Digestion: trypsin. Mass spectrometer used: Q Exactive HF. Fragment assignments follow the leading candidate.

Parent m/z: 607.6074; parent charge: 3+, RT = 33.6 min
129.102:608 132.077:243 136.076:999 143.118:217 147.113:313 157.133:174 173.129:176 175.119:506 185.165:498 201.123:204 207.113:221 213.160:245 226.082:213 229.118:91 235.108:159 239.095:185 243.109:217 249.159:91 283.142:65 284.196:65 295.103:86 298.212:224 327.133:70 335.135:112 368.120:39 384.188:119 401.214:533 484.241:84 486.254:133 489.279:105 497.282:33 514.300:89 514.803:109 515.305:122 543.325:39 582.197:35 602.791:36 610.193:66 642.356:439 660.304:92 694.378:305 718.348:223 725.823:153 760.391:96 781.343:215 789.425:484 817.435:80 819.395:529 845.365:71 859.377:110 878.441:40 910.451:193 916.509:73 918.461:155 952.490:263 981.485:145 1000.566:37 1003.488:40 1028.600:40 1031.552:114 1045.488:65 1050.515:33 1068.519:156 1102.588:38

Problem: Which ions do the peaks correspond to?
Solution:
175.119: y1 +R
401.214: y3 +PE
514.300: y4 +I
642.356: y6 +GA
789.425: y7 +F
952.490: y8 +Y
602.791: y10²⁺ +DH
660.304: y11²⁺ +D
725.823: y12²⁺ +M
243.109: b2 +NQ
384.188: y3-NH3
781.343: y13-NH3²⁺
845.365: y14-NH3²⁺
226.082: b2-NH3
368.120: DDH internal
136.076: Y immonium

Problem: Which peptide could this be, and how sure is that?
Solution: NQQMDDHYFGAIPER
Confidence: near certain, 99%
Other candidates: nothing close